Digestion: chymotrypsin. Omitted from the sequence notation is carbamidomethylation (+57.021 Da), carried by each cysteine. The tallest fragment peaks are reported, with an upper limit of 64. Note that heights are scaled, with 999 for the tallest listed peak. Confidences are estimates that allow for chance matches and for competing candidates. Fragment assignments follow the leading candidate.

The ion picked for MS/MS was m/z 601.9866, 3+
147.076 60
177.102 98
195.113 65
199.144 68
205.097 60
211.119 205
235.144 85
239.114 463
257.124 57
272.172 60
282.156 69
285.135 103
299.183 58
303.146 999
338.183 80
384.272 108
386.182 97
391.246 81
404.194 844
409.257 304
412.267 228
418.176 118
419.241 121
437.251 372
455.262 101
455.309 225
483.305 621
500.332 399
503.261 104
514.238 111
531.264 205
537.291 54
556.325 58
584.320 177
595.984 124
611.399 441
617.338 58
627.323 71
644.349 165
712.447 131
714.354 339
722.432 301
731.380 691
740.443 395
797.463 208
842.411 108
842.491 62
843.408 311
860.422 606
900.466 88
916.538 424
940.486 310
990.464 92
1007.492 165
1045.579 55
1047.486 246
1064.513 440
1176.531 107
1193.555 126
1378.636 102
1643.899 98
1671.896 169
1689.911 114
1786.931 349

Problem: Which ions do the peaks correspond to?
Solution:
- 531.26: y5
- 644.35: y6 +I
- 731.38: y7 +S
- 860.42: y8 +E
- 1007.49: y9 +F
- 1064.51: y10 +G
- 1193.56: y11 +E
- 299.18: b3 +ARA
- 412.27: b4 +I
- 483.31: b5 +A
- 611.40: b6 +K
- 740.44: b7 +E
- 797.46: b8 +G
- 537.29: b10^2+ +FE
- 1671.90: b16
- 514.24: y5-NH3
- 627.32: y6-NH3
- 714.35: y7-NH3
- 842.41: y8-H2O
- 990.46: y9-NH3
- 1047.49: y10-NH3
- 1176.53: y11-NH3
- 211.12: b2-NH3
- 282.16: b3-NH3
- 722.43: b7-H2O
- 384.27: a4
- 455.31: a5
- 712.45: a7
- 1643.90: a16
- 595.98: parent-H2O^3+
- 177.10: internal GF-CO
- 205.10: internal GF

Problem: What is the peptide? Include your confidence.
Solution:
* ARAIAKEGFESIRQGGN (prob. 99%)

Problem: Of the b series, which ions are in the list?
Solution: b3, b4, b5, b6, b7, b8, b10 and b16.

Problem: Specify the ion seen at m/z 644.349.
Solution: m/z 644.349 is due to y6, that is, the last 6 residues (IRQGGN), charge 1+.

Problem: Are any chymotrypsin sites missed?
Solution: Missed cleavages: 1; C-terminal to F9.